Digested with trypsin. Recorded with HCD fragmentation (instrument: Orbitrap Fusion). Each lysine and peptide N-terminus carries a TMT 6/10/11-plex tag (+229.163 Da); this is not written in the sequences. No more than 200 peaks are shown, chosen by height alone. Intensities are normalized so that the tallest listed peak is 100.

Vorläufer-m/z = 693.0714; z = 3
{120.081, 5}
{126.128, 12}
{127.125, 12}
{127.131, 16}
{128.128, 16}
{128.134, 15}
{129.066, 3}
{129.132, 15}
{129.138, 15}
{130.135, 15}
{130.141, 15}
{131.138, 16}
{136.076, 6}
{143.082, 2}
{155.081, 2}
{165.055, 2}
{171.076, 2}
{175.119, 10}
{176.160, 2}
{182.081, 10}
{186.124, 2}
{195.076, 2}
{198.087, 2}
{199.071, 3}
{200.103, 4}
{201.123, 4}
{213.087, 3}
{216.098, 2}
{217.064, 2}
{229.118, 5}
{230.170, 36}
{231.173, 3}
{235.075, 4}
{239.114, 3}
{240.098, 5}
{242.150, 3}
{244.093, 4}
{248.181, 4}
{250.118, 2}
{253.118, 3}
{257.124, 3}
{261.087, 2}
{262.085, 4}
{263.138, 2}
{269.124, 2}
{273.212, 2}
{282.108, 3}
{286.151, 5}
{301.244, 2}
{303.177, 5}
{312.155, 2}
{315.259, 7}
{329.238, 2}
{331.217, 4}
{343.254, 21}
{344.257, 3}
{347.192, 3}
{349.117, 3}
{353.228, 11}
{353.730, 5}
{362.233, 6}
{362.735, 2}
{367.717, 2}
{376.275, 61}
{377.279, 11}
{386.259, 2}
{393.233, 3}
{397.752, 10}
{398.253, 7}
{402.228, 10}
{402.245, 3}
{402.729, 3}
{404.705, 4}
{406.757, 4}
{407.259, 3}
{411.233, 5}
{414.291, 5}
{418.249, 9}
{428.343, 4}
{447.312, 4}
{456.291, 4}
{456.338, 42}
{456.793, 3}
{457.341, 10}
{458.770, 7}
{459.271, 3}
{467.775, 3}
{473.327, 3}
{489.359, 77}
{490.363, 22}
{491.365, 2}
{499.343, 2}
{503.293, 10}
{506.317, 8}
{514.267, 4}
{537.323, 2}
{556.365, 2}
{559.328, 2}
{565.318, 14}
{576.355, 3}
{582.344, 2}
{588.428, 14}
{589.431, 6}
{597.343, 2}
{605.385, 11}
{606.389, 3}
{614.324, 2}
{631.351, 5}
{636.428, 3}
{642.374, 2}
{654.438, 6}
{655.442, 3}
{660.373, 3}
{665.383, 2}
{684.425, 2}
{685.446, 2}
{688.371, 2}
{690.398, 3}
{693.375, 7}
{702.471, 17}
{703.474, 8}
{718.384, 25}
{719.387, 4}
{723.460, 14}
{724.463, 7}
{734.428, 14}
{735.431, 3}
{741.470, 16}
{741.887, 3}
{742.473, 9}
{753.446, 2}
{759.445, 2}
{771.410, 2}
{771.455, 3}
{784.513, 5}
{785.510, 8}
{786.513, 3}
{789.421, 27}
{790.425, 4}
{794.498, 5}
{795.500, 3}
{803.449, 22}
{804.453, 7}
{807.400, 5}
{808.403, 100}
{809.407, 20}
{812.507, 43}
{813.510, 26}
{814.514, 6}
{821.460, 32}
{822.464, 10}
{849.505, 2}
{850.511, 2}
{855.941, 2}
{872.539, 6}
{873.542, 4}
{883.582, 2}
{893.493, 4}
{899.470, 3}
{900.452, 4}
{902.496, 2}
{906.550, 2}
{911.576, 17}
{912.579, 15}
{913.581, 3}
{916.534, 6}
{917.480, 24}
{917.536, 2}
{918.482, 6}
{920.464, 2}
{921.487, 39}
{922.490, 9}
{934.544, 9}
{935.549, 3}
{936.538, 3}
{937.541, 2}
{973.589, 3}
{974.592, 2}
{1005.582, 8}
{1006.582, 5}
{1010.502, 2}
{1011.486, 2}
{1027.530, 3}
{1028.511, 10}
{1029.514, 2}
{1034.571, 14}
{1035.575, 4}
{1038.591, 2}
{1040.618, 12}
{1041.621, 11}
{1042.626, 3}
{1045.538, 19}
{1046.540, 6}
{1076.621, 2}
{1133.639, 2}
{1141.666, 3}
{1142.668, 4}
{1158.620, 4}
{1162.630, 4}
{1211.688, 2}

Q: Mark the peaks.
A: 376.28 = y1 +K; 489.36 = y2 +I; 588.43 = y3 +V; 702.47 = y4 +N; 849.51 = y5 +M(+15.99); 936.54 = y6 +S; 343.25 = b1 +I; 456.34 = b2 +I; 654.44 = b4 +PT; 741.47 = b5 +S; 812.51 = b6 +A; 911.58 = b7 +V; 1040.62 = b8 +E; 1141.67 = b9 +T; 685.45 = y4-NH3; 785.51 = y5-CH4SO; 872.54 = y6-CH4SO; 973.59 = y7-CH4SO; 636.43 = b4-H2O; 723.46 = b5-H2O; 794.50 = b6-H2O; 315.26 = a1; 428.34 = a2; 784.51 = a6; 883.58 = a7; 349.12 = int(SM(+15.99)N); 230.17 = whole tag; 126.13 = tag reporter; 127.13 = tag reporter; 127.13 = tag reporter; 128.13 = tag reporter; 128.13 = tag reporter; 129.13 = tag reporter; 129.14 = tag reporter; 130.14 = tag reporter; 130.14 = tag reporter; 131.14 = tag reporter; 231.17 = whole tag M+1; 344.26 = b1 M+1; 377.28 = y1 M+1; 457.34 = b2 M+1; 490.36 = y2 M+1; 491.37 = y2 M+2; 589.43 = y3 M+1; 655.44 = b4 M+1; 703.47 = y4 M+1; 724.46 = b5-H2O M+1; 742.47 = b5 M+1; 786.51 = y5-CH4SO M+1; 795.50 = b6-H2O M+1; 813.51 = b6 M+1; 814.51 = b6 M+2; 850.51 = y5 M+1; 873.54 = y6-CH4SO M+1; 912.58 = b7 M+1; 913.58 = b7 M+2; 937.54 = y6 M+1; 974.59 = y7-CH4SO M+1; 1041.62 = b8 M+1; 1042.63 = b8 M+2; 1142.67 = b9 M+1

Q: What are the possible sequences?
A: IIPTSAVETSM(+15.99)NVIK, very strong
Looks chimeric with: TSFQDLLQQASQTVQR/3 at m/z 693.71, with 175.12 = y1; 303.18 = y2; 402.25 = y3; 418.25 = b2; 503.29 = y4; 565.32 = b3; 631.35 = y5; 693.38 = b4; 718.38 = y6; 789.42 = y7; 808.40 = b5; 917.48 = y8; 921.49 = b6; 1034.57 = b7; 1045.54 = y9; 1158.62 = y10; 1162.63 = b8